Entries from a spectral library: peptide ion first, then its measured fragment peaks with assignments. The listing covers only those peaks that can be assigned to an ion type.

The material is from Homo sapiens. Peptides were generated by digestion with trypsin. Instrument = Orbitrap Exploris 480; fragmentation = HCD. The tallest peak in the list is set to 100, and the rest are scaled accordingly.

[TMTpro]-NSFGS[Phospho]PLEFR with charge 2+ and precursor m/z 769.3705
[120.081,33] [F immonium];[158.092,20] [y_1-NH3];[175.119,55] [y_1];[305.161,17] [y_2-NH3];[305.214,25] [intact tag];[322.187,72] [y_2];[419.258,24] [b_1];[506.288,23] [b_2];[653.357,23] [b_3];[661.366,100] [y_5];
[720.385,18] [precursor-H3PO4++];[779.400,59] [b_5-H3PO4]
How sure: 99%